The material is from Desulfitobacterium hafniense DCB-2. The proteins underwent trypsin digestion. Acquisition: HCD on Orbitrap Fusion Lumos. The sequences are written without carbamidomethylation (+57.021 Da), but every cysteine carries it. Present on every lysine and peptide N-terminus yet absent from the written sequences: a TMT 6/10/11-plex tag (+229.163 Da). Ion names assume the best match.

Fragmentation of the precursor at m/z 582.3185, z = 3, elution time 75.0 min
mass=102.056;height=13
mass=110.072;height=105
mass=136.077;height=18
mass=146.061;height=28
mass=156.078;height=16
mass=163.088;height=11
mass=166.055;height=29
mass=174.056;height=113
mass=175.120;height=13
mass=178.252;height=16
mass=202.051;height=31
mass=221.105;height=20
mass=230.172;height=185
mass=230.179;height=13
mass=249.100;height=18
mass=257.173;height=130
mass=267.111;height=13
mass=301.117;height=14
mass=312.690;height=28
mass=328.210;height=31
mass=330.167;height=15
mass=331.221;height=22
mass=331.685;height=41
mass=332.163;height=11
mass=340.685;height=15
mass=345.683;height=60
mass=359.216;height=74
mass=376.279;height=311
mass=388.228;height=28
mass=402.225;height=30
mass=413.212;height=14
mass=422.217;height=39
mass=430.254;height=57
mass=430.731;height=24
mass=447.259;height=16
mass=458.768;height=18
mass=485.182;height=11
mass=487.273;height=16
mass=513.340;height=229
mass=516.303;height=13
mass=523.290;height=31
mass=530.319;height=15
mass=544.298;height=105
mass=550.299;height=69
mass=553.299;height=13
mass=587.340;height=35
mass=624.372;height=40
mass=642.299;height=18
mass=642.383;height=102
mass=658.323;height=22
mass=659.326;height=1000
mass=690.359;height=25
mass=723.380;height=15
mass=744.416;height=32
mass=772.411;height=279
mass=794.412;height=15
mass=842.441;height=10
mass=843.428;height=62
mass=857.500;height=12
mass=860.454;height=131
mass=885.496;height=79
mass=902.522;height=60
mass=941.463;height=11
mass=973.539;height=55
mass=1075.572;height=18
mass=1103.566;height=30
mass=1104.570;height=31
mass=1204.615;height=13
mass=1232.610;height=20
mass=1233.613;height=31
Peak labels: {"y1 +K": 376.279, "y2 +H": 513.340, "y2^2": 257.173, "y3 +E": 642.383, "y4 +W[Dioxidation]": 860.454, "y4^2": 430.731, "y5 +I": 973.539, "y5^2": 487.273, "b1 +E": 359.216, "b2 +A": 430.254, "b3 +N": 544.298, "b4 +D": 659.326, "b5 +I": 772.411, "b6 +I": 885.496, "b7 +W[Dioxidation]": 1103.566, "b8 +E": 1232.610, "y3-18": 624.372, "y3-18^2": 312.690, "y4-18": 842.441, "y4-17": 843.428, "y4-17^2": 422.217, "b4-17": 642.299, "a1": 331.221, "a3": 516.303, "a5": 744.416, "a6": 857.500, "a7": 1075.572, "a8": 1204.615, "int(EH-18)": 249.100, "int(EH)": 267.111, "int(AND)": 301.117, "int(IW[Dioxidation])": 332.163, "int(W[Dioxidation]EH)": 485.182, "immonium E": 102.056, "immonium H": 110.072, "whole tag": 230.172, "b7 M+1": 1104.570}
Ranking: {"EANDIIW[Dioxidation]EHK": "90%"}
Mods: dioxidation on W7 | Theoretical neutral mass: 1743.9197 Da | Matched intensity: 78% | Protein match: IMP dehydrogenase (Dhaf_3214, B8G1I1) | Position in protein: 184-193 | Precursor neutral mass: 1743.934 Da